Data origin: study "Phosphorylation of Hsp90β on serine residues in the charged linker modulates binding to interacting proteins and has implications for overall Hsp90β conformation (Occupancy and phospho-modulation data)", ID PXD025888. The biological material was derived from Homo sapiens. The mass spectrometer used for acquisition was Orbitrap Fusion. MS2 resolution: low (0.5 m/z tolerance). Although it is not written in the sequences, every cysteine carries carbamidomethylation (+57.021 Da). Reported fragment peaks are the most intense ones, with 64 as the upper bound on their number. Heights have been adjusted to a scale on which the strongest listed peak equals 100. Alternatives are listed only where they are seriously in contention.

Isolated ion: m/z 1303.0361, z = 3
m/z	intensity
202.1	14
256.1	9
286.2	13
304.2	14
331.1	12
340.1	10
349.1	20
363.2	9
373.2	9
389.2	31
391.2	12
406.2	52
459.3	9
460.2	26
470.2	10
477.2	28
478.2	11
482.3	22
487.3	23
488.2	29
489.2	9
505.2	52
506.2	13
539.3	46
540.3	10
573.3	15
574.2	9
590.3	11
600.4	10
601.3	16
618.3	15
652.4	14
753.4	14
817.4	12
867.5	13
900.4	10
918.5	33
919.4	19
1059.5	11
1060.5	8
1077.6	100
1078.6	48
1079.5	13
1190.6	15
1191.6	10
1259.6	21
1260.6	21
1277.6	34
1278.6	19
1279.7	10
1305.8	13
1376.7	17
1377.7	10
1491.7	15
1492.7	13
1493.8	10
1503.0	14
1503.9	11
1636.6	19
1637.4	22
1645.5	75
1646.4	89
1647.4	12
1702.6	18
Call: NSFGVIPSTPLAIHTPLMPNQSIDVSLPLNTLGPVMK[Label:13C(6)15N(2)]
Estimated confidence: 0.99
Next best: none close
PTMs: a heavy SILAC label on K37
Calculated monoisotopic mass: 3906.0879 Da
Precursor mass error: -0.4 ppm
Share of listed intensity explained: 67%
Backbone bonds with an ion: 19 of 36
Observed mass: 3906.086 Da
Order not fixed by the main ion series: N1-S2, P7-T9, P10-I13, H14-P16, L17-I23, P28-L29, P34-V35, M36-K37
Peaks accounted for:
y10 1077.6
y31 2+ 1645.5
b5 505.2
b4 406.2
y10 M+1 1078.6
y5 539.3
y12 1277.6
b4-NH3 389.2
b5-NH3 488.2
a5 477.2
b5-H2O 487.3
y4 482.3
b3 349.1
y12 M+1 1278.6
y31-H2O 2+ 1636.6
y13 1376.7
b6-NH3 601.3
y11 1190.6
b6 618.3
y14 1491.7
y28 2+ 1503.0
b2 202.1
y6 652.4
y7 753.4
y2 286.2
y24 2+ 1305.8
b5 M+1 506.2
y14 M+1 1492.7
y8 867.5
b16 2+ 817.4
b3-H2O 331.1
y10-H2O 1059.5
a6 590.3
b6-H2O 600.4
y5 M+1 540.3
y11 M+1 1191.6
y13 M+1 1377.7
b5-NH3 M+1 489.2
y10-H2O M+1 1060.5